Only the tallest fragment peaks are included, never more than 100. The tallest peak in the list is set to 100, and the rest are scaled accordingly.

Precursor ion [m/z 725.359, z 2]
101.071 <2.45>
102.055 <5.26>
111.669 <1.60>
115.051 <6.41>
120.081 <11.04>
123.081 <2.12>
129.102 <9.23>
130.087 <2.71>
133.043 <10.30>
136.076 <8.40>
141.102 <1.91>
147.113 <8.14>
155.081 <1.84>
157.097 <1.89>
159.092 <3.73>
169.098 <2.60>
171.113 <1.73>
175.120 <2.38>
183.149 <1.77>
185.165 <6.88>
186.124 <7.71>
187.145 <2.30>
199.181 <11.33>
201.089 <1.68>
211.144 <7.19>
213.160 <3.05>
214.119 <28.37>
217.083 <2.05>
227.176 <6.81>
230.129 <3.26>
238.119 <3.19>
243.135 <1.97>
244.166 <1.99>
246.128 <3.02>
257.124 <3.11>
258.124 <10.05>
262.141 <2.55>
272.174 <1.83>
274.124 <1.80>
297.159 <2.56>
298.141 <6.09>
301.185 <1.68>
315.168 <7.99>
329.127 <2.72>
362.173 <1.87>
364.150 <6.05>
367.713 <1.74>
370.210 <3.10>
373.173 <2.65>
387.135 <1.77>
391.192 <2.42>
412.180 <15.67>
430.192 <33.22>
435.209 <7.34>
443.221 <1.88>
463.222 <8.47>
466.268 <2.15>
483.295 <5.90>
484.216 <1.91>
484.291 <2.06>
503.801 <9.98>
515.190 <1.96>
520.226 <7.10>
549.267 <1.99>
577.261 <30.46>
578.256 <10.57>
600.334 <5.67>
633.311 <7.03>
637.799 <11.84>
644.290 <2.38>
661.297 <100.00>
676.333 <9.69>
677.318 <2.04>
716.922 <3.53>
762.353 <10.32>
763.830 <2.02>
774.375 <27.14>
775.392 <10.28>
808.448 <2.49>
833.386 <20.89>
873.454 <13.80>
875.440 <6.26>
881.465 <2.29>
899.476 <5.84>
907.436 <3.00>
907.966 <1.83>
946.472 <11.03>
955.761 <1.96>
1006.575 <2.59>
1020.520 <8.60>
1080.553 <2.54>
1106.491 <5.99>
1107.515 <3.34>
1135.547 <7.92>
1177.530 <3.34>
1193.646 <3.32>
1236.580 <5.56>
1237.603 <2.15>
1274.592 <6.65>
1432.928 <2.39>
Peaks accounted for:
147.113 y1 +K
435.209 y3 +C[Carbamidomethyl]Q
661.297 y5 +PE
774.375 y6 +I
873.454 y7 +V
1020.520 y8 +F
1135.547 y9 +D
1236.580 y10 +T
115.051 b1 +[Carbamyl]-A
214.119 b2 +V
315.168 b3 +T
430.192 b4 +D
577.261 b5 +F
676.333 b6 +V
129.102 y1-H2O
130.087 y1-NH3
297.159 b3-H2O
412.180 b4-H2O
186.124 a2
549.267 a5
183.149 int IP-CO
185.165 int VI-CO
211.144 int IP
213.160 int VI
217.083 int TD
362.173 int DFV
364.150 int TDF
387.135 int PEC[Carbamidomethyl]
463.222 int VTDF
515.190 int PEC[Carbamidomethyl]Q
101.071 imm Q
102.055 imm E
120.081 imm F
133.043 imm C(cam)
Best hit: [Carbamyl]-AVTDFVIPEC[Carbamidomethyl]QK
Chance of being right: 99%
Mods: carbamylation on the N-terminus and carbamidomethylation on C10
Monoisotopic mass: 1448.6970 Da
Protein: Mis18-binding protein 1 (MIS18BP1, Q6P0N0)
Organism: Homo sapiens
Observed mass: 1448.703 Da

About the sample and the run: Organism: Homo sapiens. Sample conditions: strain: U2OS; treatment: hydroxyurea; time: 24 h; extract: His10-SUMO-2 conjugate purification (denaturing). Enzyme used for proteolysis: trypsin. MS2 fragmentation method: HCD.